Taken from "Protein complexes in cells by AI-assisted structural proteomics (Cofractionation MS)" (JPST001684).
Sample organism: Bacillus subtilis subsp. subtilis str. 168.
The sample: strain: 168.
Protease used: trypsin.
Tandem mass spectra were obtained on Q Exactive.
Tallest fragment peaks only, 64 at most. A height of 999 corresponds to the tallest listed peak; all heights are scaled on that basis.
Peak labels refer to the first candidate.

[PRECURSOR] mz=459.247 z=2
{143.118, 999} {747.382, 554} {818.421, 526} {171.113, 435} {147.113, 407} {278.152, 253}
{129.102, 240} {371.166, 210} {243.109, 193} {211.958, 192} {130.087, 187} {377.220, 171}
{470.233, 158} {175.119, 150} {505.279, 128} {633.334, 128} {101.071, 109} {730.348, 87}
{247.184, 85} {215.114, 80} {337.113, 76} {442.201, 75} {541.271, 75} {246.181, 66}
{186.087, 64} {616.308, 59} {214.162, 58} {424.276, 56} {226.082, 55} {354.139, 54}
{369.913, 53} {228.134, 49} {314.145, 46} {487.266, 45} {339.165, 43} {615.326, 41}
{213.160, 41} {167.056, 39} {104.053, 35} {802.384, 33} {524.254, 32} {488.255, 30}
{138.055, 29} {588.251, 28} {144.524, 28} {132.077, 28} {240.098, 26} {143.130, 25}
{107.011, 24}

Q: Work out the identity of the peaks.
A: 147.113 y1, 278.152 y2, 377.220 y3, 505.279 y4, 633.334 y5, 747.382 y6, 818.421 y7, 171.113 b2, 541.271 b5, 129.102 y1-H2O, 130.087 y1-NH3, 487.266 y4-H2O, 488.255 y4-NH3, 616.308 y5-NH3, 730.348 y6-NH3, 143.118 a2, 186.087 internal AN, 215.114 internal NQ-CO, 228.134 internal QV, 243.109 internal NQ, 314.145 internal ANQ, 371.166 internal NQQ, 442.201 internal ANQQ, 470.233 internal NQQV, 101.071 immonium Q, 104.053 immonium M

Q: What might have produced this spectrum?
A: {"VANQQVMK": "very strong, 99%"}

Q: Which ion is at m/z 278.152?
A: m/z 278.152 is due to y2, that is, the last 2 residues (MK), charge 1+.